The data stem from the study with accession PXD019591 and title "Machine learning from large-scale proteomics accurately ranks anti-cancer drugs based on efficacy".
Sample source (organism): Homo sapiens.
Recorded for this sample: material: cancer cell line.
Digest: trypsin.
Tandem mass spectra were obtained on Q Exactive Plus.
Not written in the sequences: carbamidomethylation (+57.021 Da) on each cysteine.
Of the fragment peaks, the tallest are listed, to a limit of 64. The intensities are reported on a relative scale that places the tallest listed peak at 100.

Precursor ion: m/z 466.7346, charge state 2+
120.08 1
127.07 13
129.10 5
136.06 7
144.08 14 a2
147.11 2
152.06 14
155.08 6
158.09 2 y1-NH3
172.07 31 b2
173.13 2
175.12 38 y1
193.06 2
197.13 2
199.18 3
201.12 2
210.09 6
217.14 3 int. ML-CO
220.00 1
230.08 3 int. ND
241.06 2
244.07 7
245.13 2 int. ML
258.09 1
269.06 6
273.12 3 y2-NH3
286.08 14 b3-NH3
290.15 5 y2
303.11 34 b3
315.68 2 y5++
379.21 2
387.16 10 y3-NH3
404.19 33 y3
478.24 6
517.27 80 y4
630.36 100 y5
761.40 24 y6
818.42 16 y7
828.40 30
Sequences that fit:
* NGMLLNDR | 0.99
Mass error: +0.1 ppm; Backbone bonds with an ion: 7 of 7; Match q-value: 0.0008; Observed mass: 931.455 Da